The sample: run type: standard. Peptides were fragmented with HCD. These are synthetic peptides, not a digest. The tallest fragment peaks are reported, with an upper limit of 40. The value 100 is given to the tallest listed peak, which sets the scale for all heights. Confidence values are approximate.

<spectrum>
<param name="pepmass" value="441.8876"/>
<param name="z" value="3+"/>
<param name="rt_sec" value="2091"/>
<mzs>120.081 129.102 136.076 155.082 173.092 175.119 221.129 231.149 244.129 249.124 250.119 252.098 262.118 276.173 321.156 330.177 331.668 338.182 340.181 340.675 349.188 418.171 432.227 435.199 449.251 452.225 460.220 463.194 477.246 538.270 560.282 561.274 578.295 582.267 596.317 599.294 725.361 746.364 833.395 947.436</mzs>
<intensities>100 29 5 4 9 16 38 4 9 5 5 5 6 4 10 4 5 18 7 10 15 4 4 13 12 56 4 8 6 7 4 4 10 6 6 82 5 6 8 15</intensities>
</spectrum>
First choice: TFKNSFFNYR
Assignment confidence: very high
Modified residues: none
Error: +0.2 ppm
Cleavages seen: 8 of 9
Residues the ladder does not order: T1-F2
Peaks accounted for: y1+ +R 175.119 | y2+ +Y 338.182 | y3+ +N 452.225 | y4+ +F 599.294 | y5+ +F 746.364 | y6+ +S 833.395 | y7+ +N 947.436 | y8++ +K 538.270 | b2+ +TF 249.124 | b5+ +KNS 578.295 | b6+ +F 725.361 | y2-NH3+ 321.156 | y3-NH3+ 435.199 | y4-NH3+ 582.267 | b5-H2O+ 560.282 | a2+ 221.129 | internal-FN 262.118 | internal-FK 276.173 | internal-KNS 330.177 | internal-FKNS 477.246 | imm. F 120.081 | imm. Y 136.076